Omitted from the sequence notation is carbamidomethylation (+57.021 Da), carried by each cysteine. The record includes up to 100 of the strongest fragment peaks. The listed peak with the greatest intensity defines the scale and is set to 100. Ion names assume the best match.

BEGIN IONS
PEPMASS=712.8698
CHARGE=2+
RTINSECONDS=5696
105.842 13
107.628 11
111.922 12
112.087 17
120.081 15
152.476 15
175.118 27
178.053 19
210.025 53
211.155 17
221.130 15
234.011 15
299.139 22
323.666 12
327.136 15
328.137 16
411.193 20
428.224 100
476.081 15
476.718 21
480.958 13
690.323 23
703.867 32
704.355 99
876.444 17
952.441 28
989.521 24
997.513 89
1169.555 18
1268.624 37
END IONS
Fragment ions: 175.118 = y1, 997.513 = y9, 1169.555 = y11, 1268.624 = y12, 428.224 = b4, 876.444 = b8, 989.521 = b9, 411.193 = b4-NH3, 703.867 = prec-H2O^2, 704.355 = prec-NH3^2, 112.087 = immonium R-NH3, 120.081 = immonium F
Ranked matches:
1. RVGDMGLFISSSR (secure)
Modified residues: none
Chemical formula: C60H101N19O19S
Calculated mass: 1423.7242 Da
Matched intensity: 60%
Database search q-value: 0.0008
Precursor neutral mass: 1423.725 Da
Residues whose order the peaks leave open: G3-D4, M5-F8

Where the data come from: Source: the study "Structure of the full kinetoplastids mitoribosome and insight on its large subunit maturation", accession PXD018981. Organisms in this study: Leishmania tarentolae and Trypanosoma cruzi cruzi. The peptides result from digestion with trypsin. The spectra were recorded on Q Exactive.